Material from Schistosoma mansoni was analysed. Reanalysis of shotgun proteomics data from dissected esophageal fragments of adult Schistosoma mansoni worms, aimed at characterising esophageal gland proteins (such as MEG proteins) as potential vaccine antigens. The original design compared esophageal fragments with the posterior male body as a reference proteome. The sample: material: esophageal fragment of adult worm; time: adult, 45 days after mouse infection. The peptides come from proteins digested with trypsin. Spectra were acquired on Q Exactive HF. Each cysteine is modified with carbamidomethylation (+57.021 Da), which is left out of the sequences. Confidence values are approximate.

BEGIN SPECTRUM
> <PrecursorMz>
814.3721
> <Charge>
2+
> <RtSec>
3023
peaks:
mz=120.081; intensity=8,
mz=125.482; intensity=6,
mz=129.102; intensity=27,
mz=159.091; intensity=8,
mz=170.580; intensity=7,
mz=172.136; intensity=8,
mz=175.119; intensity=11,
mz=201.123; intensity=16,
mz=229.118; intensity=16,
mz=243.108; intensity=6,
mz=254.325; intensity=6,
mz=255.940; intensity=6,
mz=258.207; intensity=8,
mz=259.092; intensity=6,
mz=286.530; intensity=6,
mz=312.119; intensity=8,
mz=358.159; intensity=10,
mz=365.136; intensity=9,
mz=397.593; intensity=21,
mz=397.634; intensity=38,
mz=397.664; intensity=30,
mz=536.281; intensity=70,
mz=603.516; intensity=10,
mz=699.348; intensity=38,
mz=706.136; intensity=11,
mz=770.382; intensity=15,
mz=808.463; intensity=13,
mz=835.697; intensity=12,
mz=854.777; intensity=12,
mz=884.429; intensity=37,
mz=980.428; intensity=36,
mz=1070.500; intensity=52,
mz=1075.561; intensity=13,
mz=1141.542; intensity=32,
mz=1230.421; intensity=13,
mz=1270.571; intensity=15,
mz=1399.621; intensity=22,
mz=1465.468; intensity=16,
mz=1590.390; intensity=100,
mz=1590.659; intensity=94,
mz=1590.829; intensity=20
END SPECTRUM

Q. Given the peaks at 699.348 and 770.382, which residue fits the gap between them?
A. The residue mass of alanine (A) is 71.037, which matches the gap of 71.034.

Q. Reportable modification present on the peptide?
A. No reportable modification.

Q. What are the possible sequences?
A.
1. VEEEAWNAYPYTR (confidence 0.99)

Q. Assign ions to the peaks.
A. 159.091 immonium W, 175.119 y1, 201.123 a2, 229.118 b2, 358.159 b3, 536.281 y4, 699.348 y5, 770.382 y6, 884.429 y7, 1070.500 y8, 1141.542 y9, 1270.571 y10, 1399.621 y11

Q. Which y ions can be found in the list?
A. y1, y4, y5, y6, y7, y8, y9, y10 and y11.

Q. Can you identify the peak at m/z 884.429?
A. The peak at m/z 884.429 is assigned to y7, which represents the last 7 residues (NAYPYTR), charge 1+.